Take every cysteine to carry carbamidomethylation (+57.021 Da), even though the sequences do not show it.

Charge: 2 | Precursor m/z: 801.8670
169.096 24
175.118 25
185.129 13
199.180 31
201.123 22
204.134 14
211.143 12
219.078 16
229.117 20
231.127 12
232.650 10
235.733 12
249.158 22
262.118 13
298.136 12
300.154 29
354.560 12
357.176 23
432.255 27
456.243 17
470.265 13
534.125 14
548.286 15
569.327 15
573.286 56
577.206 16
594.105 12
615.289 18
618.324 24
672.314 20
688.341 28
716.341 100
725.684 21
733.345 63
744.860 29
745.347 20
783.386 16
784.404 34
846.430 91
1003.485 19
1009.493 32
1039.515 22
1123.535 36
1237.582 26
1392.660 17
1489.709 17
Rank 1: MSFNNYLDADSAVR 99%
Matched intensity: 34% | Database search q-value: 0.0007 | Termini: one end was not made by the enzyme | Residues the ladder does not order: M1-S2, A9-D10, S11-V13
Peaks accounted for: y1 at 175.118, y4 at 432.255, y6 at 618.324, y7 at 733.345, y8 at 846.430, y9 at 1009.493, y10 at 1123.535, y11 at 1237.582, b2 at 219.078, b5-NH3 at 577.206, internal-LDA at 300.154

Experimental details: The sample was prepared from Aquifex aeolicus. The sample: strain: VF5; material: cells; medium: SME mineral medium with thiosulfate under H2/CO2; time: late exponential phase; extract: total protein extract (5% SDS), S-Trap digestion. Protein digestion was performed with trypsin. Instrument: Q Exactive; fragmentation: HCD.